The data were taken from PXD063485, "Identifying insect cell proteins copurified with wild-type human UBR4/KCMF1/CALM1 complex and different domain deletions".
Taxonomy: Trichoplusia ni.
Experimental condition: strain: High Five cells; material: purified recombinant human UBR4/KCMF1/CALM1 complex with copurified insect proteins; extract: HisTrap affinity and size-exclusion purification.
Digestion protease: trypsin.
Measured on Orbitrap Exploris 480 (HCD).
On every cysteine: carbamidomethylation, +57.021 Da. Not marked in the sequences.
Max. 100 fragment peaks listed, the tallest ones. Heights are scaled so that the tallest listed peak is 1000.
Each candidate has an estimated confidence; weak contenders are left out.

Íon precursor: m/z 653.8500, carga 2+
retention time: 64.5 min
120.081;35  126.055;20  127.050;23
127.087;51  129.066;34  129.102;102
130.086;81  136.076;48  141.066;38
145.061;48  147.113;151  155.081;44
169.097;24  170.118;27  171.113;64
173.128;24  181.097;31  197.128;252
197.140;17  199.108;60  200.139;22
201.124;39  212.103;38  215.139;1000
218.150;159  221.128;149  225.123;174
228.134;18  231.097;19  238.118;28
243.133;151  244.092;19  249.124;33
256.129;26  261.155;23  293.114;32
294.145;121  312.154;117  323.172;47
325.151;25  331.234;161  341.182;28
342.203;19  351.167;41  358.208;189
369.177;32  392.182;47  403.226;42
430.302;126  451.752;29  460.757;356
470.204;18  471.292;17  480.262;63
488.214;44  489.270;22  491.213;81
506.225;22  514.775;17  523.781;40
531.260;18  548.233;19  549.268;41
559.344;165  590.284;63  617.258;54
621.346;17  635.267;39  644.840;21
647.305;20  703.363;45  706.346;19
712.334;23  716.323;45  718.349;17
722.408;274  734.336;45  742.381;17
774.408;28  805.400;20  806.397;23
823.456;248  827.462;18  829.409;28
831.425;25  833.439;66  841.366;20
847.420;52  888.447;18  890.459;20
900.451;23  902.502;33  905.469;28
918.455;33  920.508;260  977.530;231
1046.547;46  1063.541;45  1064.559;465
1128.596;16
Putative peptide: ELSGPTYEVLAK 0.99
Modified residues: none | Molecular formula: C59H95N13O20 | Intensity explained: 71% | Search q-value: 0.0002 | Protein's organism: Trichoplusia ni | Order not fixed by the main ion series: E1-L2
Explained peaks: 215.139 (a2) | 1064.559 (y10) | 460.757 (y8++) | 722.408 (y6) | 920.508 (y8) | 823.456 (y7) | 977.530 (y9) | 225.123 (b2-H2O) | 559.344 (y5) | 331.234 (y3) | 218.150 (y2) | 147.113 (y1) | 243.133 (b2) | 430.302 (y4) | 312.154 (b3-H2O) | 129.102 (y1-H2O) | 130.086 (y1-NH3) | 491.213 (int(PTYE)) | 171.113 (int(PT-CO)) | 480.262 (y9-H2O++) | 590.284 (int(PTYEV)) | 199.108 (int(PT)) | 127.087 (int(GP-CO)) | 145.061 (int(SG)) | 136.076 (imm(Y)) | 392.182 (int(YEV)) | 1046.547 (y10-H2O) | 703.363 (int(PTYEVL)) | 155.081 (int(GP)) | 403.226 (y7-H2O++) | 523.781 (y10-H2O++) | 201.124 (y2-NH3) | 902.502 (y8-H2O) | 369.177 (b4-H2O) | 293.114 (int(YE)) | 181.097 (int(PT-H2O)) | 451.752 (y8-H2O++) | 238.118 (int(GPT-H2O)) | 256.129 (int(GPT)) | 127.050 (int(SG-H2O)) | 200.139 (y2-H2O) | 489.270 (y9++) | 644.840 (precursor-H2O++) | 342.203 (int(EVL))